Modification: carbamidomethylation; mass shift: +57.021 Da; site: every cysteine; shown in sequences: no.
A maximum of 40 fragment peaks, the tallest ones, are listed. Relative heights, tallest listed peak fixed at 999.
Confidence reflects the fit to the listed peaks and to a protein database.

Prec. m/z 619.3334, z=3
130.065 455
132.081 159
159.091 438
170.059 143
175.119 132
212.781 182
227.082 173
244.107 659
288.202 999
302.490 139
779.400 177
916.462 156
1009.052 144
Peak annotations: 159.09 -> immonium W | 175.12 -> y1 | 244.11 -> b2 | 288.20 -> y2 | 779.40 -> y7 | 916.46 -> y8
Best hit: WGILATGGIAHAFASDLR 0.90
Precursor mass error: +2.3 ppm
Bond coverage: 5 of 17
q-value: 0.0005

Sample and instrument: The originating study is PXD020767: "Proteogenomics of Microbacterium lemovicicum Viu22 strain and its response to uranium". Sample: Microbacterium sp. LEw-1055. The sample: strain: Viu22. The protease here was trypsin. The mass spectrometer used for acquisition was Q Exactive HF.